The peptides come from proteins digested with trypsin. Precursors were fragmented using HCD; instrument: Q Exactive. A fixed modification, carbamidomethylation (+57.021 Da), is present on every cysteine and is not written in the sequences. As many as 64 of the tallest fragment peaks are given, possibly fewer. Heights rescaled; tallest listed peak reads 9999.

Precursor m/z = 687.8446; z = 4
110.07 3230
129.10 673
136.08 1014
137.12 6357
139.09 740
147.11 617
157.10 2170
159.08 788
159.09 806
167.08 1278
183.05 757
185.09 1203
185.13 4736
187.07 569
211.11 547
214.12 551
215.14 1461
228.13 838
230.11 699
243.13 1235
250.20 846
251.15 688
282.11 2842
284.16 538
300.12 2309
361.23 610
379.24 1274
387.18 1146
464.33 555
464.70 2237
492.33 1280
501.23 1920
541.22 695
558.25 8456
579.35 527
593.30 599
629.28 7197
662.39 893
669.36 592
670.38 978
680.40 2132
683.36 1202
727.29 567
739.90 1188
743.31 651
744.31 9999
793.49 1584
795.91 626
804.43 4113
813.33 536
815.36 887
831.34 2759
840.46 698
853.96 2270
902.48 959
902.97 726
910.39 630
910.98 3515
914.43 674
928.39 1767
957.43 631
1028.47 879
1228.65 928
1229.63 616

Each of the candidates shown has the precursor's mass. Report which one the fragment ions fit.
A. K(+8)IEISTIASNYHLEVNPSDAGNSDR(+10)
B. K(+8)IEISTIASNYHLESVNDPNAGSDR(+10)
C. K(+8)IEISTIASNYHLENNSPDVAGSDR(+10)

Option A, K(+8)IEISTIASNYHLEVNPSDAGNSDR(+10).

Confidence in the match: very high, 99%
Explained peaks: 744.31 y(7); 558.25 y(5); 629.28 y(6); 185.13 y(1); 804.43 b(14)++; 910.98 b(16)++; 110.07 immonium H; 282.11 int(PSD-H2O); 831.34 y(8); 300.12 int(PSD); 853.96 b(15)++; 464.70 y(9)++; 680.40 b(6); 501.23 y(4); 928.39 y(9); 793.49 b(7); 215.14 int(TI); 492.33 b(4); 379.24 b(3); 243.13 int(IE); 185.09 y(3)-H2O++; 683.36 b(12)++; 739.90 b(13)++; 387.18 y(3); 136.08 immonium Y; 902.48 b(16)-NH3++; 1228.65 b(11); 662.39 b(6)-H2O; 250.20 b(2); 159.08 int(AS); 541.22 y(5)-NH3; 251.15 int(HL); 910.39 y(9)-H2O; 795.91 b(14)-NH3++; 361.23 b(3)-H2O; 187.07 int(DA); 727.29 y(7)-NH3; 464.33 a(4); 214.12 int(VN); 813.33 y(8)-H2O; 579.35 b(5)